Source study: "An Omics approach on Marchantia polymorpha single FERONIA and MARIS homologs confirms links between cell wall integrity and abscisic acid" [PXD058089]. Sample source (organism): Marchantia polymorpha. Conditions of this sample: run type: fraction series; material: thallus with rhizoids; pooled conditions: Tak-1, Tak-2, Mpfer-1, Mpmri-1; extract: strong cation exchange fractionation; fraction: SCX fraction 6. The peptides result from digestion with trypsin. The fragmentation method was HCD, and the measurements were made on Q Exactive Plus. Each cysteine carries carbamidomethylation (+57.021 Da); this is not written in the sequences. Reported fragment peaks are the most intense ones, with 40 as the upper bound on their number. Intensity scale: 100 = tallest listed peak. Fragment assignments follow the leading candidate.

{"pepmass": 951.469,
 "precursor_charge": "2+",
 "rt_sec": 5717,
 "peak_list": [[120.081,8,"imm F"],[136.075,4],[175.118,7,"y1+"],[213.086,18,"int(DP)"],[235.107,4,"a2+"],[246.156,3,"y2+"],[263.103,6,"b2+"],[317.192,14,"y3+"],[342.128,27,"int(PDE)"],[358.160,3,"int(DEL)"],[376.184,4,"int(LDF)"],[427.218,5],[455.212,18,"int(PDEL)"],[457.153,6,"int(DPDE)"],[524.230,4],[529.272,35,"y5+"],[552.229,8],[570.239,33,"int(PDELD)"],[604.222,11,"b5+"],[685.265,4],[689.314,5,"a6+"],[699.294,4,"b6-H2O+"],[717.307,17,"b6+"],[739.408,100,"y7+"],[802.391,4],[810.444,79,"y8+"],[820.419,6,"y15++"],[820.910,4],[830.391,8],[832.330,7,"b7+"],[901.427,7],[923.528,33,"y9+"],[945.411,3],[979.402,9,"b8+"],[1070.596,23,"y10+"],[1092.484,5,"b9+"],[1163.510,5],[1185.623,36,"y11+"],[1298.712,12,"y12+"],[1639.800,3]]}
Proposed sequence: FDPDELDFLAPIPDAAR (confidence 99%)
Calculated monoisotopic mass: 1900.9207 Da
Matched intensity: 90%
Source protein: Uncharacterized protein (AXG93_496s1340, A0A176VPL2)
Protein positions: 17-33
Observed mass: 1900.923 Da
Residues whose order the peaks leave open: F1-D2, P3-E5, P11-I12, P13-D14